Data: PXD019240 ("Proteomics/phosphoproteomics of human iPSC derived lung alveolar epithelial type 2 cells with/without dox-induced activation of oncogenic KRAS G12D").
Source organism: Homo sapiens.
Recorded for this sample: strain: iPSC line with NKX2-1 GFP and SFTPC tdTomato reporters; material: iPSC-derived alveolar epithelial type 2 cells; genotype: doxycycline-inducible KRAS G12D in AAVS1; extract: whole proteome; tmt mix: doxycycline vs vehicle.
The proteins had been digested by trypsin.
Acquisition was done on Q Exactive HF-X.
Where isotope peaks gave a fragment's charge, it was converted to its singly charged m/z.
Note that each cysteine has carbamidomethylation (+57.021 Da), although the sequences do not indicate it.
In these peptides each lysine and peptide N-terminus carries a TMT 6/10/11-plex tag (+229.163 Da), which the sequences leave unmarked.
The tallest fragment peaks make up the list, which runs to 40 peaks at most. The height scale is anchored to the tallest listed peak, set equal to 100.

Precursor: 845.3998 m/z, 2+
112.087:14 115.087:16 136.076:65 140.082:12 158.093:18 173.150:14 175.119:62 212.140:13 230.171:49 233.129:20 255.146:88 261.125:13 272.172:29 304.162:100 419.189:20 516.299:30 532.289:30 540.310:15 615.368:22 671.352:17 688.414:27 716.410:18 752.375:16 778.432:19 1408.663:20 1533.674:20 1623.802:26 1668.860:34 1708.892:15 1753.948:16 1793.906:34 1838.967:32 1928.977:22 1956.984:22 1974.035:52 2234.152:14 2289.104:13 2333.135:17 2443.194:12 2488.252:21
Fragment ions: 304.162 (y2) | 136.076 (immonium Y) | 175.119 (y1) | 230.171 (tag ion) | 516.299 (b3) | 615.368 (b4) | 419.189 (y3) | 778.432 (b5) | 158.093 (y1-NH3) | 112.087 (immonium R-NH3)
Match: TGQVYYNTDDER
Conf.: high
Elemental formula: C69[13C]4H109N18[15N]O27; Precursor mass error: +0.3 ppm; Share of listed intensity explained: 36%; Protein: Grainyhead-like protein 2 homolog (GRHL2, Q6ISB3); Residues: 493-504; Observed mass: 1688.785 Da